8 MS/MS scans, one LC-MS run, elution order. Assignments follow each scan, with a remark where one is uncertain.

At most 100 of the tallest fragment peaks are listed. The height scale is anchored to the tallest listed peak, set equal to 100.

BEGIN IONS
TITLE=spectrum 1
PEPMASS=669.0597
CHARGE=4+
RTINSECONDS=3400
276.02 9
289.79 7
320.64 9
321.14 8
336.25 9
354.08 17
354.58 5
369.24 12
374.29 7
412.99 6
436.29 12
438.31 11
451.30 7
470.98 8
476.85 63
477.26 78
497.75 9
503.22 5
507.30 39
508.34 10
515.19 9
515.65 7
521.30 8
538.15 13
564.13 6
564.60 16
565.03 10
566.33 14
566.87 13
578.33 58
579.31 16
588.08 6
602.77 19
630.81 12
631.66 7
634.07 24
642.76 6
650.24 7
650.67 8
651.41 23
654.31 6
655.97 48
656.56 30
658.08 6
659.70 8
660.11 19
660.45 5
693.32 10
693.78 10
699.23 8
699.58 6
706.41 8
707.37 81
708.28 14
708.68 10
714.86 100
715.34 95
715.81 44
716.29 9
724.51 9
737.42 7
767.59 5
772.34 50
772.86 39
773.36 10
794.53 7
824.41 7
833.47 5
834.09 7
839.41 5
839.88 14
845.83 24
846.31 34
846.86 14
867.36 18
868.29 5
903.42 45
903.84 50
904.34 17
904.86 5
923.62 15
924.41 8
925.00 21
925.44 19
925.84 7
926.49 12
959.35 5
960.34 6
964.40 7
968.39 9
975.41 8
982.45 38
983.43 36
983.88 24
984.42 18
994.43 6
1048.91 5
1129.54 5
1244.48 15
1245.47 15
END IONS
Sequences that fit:
1. [+304.2071]-MAAEC[+57.0215]DFDPAEHGLSPHEAQR with an M+1 precursor - high, 99%
Modified residues: a TMTpro tag on the N-terminus and carbamidomethylation on C5
Theoretical neutral mass: 2671.2080 Da
Protein's organism: Streptomyces formicae
Marked peaks:
y3 +AQR 374.29
y4 +E 503.22
y5++ +H 320.64
y6 +P 737.42
y6++ 369.24
y7 +S 824.41
y9 +GL 994.43
y9++ 497.75
y10++ +H 566.33
y11++ +E 630.81
y13++ +PA 714.86
y13+++ 477.26
y14++ +D 772.34
y15++ +F 846.31
y15+++ 564.60
y16++ +D 903.84
y16+++ 602.77
y17++ +C[+57.0215] 983.88
y17+++ 655.97
y18+++ +E 699.23
b1 +[+304.2071]-M 436.29
b2 +A 507.30
b3 +A 578.33
b4 +E 707.37
b5 +C[+57.0215] 867.36
b6 +D 982.45
b7 +F 1129.54
b8 +D 1244.48
b12++ 839.88
b14++ +GL 925.00
b15++ +S 968.39
b6-H2O 964.40
b2 13C 508.34
b3 13C 579.31
b4 13C 708.28
b8 13C 1245.47

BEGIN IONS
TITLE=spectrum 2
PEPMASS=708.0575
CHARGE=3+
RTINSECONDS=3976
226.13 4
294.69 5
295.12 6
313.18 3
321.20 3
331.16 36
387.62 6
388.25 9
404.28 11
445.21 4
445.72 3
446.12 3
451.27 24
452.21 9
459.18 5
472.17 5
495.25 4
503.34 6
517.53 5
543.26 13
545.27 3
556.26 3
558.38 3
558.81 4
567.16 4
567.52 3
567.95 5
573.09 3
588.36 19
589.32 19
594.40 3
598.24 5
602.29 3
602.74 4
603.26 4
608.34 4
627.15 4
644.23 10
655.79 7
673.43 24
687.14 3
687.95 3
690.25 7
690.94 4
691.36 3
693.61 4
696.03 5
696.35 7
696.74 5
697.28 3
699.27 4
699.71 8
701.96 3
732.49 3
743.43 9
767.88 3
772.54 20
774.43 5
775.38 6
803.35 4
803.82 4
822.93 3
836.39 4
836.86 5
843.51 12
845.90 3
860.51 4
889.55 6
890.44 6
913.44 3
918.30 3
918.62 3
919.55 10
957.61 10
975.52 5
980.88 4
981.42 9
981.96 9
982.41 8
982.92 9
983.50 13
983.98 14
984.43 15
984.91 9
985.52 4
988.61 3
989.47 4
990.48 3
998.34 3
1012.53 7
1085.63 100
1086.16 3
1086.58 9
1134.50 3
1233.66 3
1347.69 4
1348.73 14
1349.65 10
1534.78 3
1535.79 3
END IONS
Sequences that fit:
1. [+304.2071]-VLGASGEGGTVDWHK[+304.2071] with an M+1 precursor - fairly high, 90%
Modified residues: a TMTpro tag on the N-terminus and a TMTpro tag on K15
Theoretical neutral mass: 2120.1511 Da
Protein's organism: Streptomyces formicae
Marked peaks:
y1 +K[+304.2071] 451.27
y2 +H 588.36
y4 +DW 889.55
y5 +V 988.61
y8++ +GGT 602.29
b1 +[+304.2071]-V 404.28
b5 732.49
b7 +GE 918.62
b8 +G 975.52
b12 1347.69
b8-H2O 957.61
y1 13C 452.21

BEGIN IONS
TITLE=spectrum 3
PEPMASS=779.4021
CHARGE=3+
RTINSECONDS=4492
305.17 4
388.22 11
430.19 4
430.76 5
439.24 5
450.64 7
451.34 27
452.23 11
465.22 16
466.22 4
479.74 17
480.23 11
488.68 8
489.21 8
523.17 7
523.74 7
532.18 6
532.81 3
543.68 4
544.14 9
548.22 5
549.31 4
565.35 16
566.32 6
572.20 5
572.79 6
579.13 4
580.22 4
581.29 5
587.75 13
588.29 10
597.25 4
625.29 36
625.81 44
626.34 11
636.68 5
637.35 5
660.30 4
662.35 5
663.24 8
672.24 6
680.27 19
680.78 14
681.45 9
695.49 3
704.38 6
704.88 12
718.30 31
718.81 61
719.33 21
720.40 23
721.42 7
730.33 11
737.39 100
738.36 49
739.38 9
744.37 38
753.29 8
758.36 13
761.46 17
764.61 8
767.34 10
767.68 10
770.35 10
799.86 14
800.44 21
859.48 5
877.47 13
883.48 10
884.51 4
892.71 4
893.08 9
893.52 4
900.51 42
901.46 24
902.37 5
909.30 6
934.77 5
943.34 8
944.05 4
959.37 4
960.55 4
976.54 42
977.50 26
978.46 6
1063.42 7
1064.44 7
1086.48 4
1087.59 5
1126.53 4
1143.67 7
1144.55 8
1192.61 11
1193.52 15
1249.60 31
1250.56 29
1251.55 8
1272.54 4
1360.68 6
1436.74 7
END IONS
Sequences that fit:
1. [+304.2071]-C[+57.0215]PTLTVSEGWYGDNK[+304.2071] with an M+1 precursor - high, 99%
Modified residues: a TMTpro tag on the N-terminus, carbamidomethylation on C1 and a TMTpro tag on K15
Theoretical neutral mass: 2334.1811 Da
Protein's organism: Streptomyces formicae
Marked peaks:
y1 +K[+304.2071] 451.34
y2 +N 565.35
y4 +GD 737.39
y5 +Y 900.51
y6 +W 1086.48
y7 +G 1143.67
y7++ 572.20
y8 +E 1272.54
y9++ +S 680.78
y10++ +V 730.33
b1 +[+304.2071]-C[+57.0215] 465.22
b3 +PT 663.24
b5 +LT 877.47
b6 +V 976.54
b8 +SE 1192.61
b9 +G 1249.60
b9++ 625.81
b10++ +W 718.81
b11++ +Y 799.86
y3-H2O 662.35
y4-NH3 720.40
y5-NH3 883.48
y7-NH3 1126.53
b4-H2O 758.36
b5-H2O 859.48
b8-H2O++ 587.75
y1 13C 452.23
b1 13C 466.22
y2 13C 566.32
y4-NH3 13C 721.42
y4 13C 738.36
y5-NH3 13C 884.51
y5 13C 901.46
b6 13C 977.50
b9 13C 1250.56

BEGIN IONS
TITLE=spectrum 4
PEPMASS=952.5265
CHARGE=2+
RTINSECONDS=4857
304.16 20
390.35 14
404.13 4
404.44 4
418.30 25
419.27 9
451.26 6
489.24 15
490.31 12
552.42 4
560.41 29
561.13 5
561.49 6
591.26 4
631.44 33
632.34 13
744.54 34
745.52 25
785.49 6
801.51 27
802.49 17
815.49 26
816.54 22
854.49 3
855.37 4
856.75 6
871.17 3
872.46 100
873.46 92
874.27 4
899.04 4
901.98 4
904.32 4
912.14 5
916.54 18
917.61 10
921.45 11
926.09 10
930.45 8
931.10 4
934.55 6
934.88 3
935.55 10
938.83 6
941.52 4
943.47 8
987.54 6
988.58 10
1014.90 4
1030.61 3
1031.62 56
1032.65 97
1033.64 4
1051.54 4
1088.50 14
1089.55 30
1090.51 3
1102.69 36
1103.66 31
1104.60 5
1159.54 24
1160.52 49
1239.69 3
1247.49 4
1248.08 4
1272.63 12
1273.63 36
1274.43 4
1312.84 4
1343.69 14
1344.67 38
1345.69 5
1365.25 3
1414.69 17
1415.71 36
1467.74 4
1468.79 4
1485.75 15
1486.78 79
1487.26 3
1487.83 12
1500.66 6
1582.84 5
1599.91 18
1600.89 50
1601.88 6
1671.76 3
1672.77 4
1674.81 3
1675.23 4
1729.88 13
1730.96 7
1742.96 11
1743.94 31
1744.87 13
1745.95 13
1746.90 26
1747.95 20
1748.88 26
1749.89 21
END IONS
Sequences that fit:
1. [+304.2071]-LAAALATDAPLTADER with an M+1 precursor - high, 99%
Modified residues: a TMTpro tag on the N-terminus
Theoretical neutral mass: 1902.0383 Da
Protein's organism: Streptomyces formicae
Marked peaks:
y2 +ER 304.16
y5 +TAD 591.26
y7 +PL 801.51
y8 +A 872.46
y9 +D 987.54
y10 +T 1088.50
y11 +A 1159.54
y12 +L 1272.63
y13 +A 1343.69
y14 +A 1414.69
y15 +A 1485.75
b1 +[+304.2071]-L 418.30
b2 +A 489.24
b3 +A 560.41
b4 +A 631.44
b5 +L 744.54
b6 +A 815.49
b7 +T 916.54
b8 +D 1031.62
b9 +A 1102.69
b11 +PL 1312.84
b14 +TAD 1599.91
y8-H2O 854.49
y8-NH3 855.37
y15-H2O 1467.74
y15-NH3 1468.79
b14-NH3 1582.84
a1 390.35
b4 13C 632.34
y7 13C 802.49
b7 13C 917.61
b9 13C 1103.66

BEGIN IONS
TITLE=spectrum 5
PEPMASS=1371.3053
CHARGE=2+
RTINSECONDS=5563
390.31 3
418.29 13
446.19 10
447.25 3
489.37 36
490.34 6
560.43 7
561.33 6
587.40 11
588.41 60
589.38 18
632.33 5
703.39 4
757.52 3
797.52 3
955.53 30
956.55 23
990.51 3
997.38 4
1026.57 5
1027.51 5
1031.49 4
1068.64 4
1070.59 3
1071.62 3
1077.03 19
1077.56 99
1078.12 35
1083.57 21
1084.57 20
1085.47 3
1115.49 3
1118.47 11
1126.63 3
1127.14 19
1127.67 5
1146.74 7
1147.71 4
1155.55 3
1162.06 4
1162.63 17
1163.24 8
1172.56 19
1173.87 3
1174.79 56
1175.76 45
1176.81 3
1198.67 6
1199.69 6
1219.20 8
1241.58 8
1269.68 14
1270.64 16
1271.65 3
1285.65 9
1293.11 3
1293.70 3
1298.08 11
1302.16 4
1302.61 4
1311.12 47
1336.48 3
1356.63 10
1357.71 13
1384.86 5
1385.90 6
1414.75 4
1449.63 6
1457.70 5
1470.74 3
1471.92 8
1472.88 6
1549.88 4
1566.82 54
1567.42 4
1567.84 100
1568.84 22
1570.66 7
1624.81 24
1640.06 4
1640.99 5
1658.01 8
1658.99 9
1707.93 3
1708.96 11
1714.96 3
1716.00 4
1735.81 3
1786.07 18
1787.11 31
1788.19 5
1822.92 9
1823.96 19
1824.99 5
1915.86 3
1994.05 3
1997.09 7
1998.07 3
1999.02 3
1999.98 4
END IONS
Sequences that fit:
1. [+304.2071]-IAVPGK[+304.2071]PLSWGAPLLADDGVR with an M+1 precursor - high, 99%
Modified residues: a TMTpro tag on the N-terminus and a TMTpro tag on K6
Theoretical neutral mass: 2739.5933 Da
Protein's organism: Streptomyces formicae
Marked peaks:
y4 446.19
y6 +AD 632.33
y9 +PLL 955.53
y10 +A 1026.57
y11 +G 1083.57
y12 +W 1269.68
y13 +S 1356.63
y15 +PL 1566.82
y18++ +PGK[+304.2071] 1077.56
y19++ +V 1126.63
y20++ +A 1162.63
b1 +[+304.2071]-I 418.29
b2 +A 489.37
b3 +V 588.41
b6 +PGK[+304.2071] 1174.79
b8 +PL 1384.86
b9 +S 1471.92
b10 +W 1658.01
b11 +G 1714.96
b12 +A 1786.07
y15-NH3 1549.88
b10-H2O 1640.06
b10-NH3 1640.99
a1 390.31
a3 560.43
a6 1146.74
y4 13C 447.25
b2 13C 490.34
b3 13C 589.38
b6 13C 1175.76
b9 13C 1472.88
b10 13C 1658.99
b11 13C 1716.00

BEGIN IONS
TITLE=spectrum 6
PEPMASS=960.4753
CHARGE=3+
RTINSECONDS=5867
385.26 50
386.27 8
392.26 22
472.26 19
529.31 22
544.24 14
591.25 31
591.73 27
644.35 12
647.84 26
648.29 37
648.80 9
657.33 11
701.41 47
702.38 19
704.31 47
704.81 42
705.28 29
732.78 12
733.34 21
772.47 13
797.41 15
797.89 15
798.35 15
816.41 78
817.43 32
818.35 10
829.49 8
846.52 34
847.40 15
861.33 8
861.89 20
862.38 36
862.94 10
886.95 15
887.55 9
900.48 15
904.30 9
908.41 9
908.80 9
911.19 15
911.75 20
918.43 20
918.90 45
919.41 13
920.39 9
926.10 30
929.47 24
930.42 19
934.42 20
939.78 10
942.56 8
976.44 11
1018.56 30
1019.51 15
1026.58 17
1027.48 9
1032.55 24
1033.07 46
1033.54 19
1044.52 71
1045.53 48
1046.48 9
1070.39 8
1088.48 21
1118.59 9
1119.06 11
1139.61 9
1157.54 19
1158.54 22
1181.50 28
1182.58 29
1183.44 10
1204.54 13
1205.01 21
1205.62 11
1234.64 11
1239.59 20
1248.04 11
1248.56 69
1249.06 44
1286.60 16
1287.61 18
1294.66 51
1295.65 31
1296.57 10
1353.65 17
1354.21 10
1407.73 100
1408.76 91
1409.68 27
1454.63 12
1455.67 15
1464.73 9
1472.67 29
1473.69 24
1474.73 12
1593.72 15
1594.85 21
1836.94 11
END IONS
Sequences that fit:
1. [+304.2071]-SPEDIGDYLIGEEIDIN[+0.9840]GDGSPLR - high, 98%
Modified residues: a TMTpro tag on the N-terminus and deamidation on N17
Theoretical neutral mass: 2878.4045 Da
Protein's organism: Streptomyces formicae
Marked peaks:
y3 +PLR 385.26
y4 +S 472.26
y5 +G 529.31
y6 +D 644.35
y7 +G 701.41
y8 +N[+0.9840] 816.41
y9 +I 929.47
y10 +D 1044.52
y11 +I 1157.54
y12 +E 1286.60
y14 +GE 1472.67
b1 +[+304.2071]-S 392.26
b4 +PED 733.34
b5 +I 846.52
b7 +GD 1018.56
b8 +Y 1181.50
b9 +L 1294.66
b10 +I 1407.73
b11 +G 1464.73
b12 +E 1593.72
b12++ 797.41
b13++ +E 862.38
b14++ +I 918.90
b16++ +DI 1032.55
b18++ +N[+0.9840]G 1118.59
b20++ +DG 1204.54
b21++ +S 1248.56
b23++ +PL 1353.65
y11-H2O 1139.61
y14-NH3 1455.67
b5-NH3 829.49
b22-H2O++ 1287.61
y3 13C 386.27
y7 13C 702.38
y8 13C 817.43
b5 13C 847.40
b7 13C 1019.51
y10 13C 1045.53
b9 13C 1295.65
b10 13C 1408.76
y14 13C 1473.69

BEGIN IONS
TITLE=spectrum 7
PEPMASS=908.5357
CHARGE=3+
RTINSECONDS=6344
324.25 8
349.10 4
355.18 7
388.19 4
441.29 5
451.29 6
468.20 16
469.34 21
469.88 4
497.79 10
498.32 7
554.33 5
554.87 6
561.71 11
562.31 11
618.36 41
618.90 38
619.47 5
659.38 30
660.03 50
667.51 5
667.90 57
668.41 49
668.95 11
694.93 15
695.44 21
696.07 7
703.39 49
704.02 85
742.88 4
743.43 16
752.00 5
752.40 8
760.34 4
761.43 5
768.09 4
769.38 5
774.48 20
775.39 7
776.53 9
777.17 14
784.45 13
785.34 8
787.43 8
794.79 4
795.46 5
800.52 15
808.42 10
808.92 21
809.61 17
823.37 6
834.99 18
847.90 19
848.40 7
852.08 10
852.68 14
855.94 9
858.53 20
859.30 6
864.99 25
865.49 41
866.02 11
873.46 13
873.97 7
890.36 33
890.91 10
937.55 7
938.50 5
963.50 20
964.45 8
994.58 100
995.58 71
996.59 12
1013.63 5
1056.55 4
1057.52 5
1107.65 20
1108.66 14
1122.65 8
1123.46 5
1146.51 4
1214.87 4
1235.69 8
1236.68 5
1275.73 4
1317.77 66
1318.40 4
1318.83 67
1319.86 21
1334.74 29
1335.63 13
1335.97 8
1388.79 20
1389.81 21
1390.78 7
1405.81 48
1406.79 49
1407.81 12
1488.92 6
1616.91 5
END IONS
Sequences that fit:
1. [+304.2071]-AGLDLYGQLVAPILPLPAEQ[+0.9840]AIR - medium, 65%
2. [+304.2071]-AGLDLYGQLVAPILPLPAEQAIR with an M+1 precursor - very low, 25%
A deamidated peptide is hard to tell from a heavier isotope of the unmodified one.
Protein's organism: Streptomyces formicae
Marked peaks under the best match:
y9 995.58
y10 +L 1108.66
y10++ 554.87
y12 +PI 1318.83
y12++ 660.03
y13 +A 1389.81
y13++ 695.44
y14 +V 1488.92
b5 774.48
b6 +Y 937.55
b7 +G 994.58
b8 +Q 1122.65
b9 +L 1235.69
b9++ 618.36
b10 +V 1334.74
b10++ 667.90
b11 +A 1405.81
b11++ 703.39
b12++ +P 752.40
b13++ +I 808.92
b14++ +L 864.99
b10-NH3 1317.77
b11-NH3 1388.79
b5 13C 775.39
b6 13C 938.50
y9 13C 996.59
b8 13C 1123.46
b9 13C 1236.68
y12 13C 1319.86
b10 13C 1335.63
y13 13C 1390.78
b11 13C 1406.79

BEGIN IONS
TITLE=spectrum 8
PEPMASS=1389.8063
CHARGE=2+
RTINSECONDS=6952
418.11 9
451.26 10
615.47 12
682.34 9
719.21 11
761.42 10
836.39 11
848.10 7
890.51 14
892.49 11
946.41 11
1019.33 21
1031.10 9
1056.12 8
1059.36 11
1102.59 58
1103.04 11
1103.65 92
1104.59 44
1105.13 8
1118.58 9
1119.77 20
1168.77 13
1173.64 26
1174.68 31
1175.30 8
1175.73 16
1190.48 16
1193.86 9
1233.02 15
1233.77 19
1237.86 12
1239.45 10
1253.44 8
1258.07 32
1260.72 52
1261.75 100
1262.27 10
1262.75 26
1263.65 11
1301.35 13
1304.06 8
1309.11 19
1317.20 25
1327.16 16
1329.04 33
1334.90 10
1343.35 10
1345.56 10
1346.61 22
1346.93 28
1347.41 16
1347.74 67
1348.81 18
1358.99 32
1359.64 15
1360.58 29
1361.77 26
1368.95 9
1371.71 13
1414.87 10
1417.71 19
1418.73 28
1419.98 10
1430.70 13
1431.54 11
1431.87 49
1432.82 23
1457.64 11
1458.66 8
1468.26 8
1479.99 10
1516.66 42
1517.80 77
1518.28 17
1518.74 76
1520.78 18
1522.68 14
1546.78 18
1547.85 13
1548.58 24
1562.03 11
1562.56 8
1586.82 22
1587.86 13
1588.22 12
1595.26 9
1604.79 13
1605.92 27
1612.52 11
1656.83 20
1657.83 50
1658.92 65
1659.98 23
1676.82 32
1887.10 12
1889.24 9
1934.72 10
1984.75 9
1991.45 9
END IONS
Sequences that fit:
1. [+304.2071]-IPVFEEVLDAVSAPLQAEIK[+304.2071] with an M+2 precursor - high, 99%
Modified residues: a TMTpro tag on the N-terminus and a TMTpro tag on K20
Theoretical neutral mass: 2775.5919 Da
Protein's organism: Streptomyces formicae
Marked peaks:
y1 +K[+304.2071] 451.26
y5 892.49
y7 +PL 1102.59
y8 +A 1173.64
y9 +S 1260.72
y10 +V 1359.64
y11 +A 1430.70
y13 +LD 1658.92
y15 +EV 1887.10
b1 +[+304.2071]-I 418.11
b4 +PVF 761.42
b5 +E 890.51
b7 +EV 1118.58
b9 +LD 1346.61
b10 +A 1417.71
b13-H2O 1656.83
y11 13C 1431.54
y13 13C 1659.98

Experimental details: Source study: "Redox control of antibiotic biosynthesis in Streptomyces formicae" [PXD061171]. The biological material was derived from Streptomyces formicae. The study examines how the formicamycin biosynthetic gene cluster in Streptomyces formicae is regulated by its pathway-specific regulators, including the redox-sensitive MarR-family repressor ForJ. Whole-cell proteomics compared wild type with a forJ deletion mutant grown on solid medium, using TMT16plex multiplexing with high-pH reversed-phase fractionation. Sample conditions: material: whole-cell biomass; medium: SFM agar; time: 5 days growth. Digest: trypsin. Measured on Orbitrap Eclipse (CID). The fragment scans are low resolution (about ±0.5 m/z).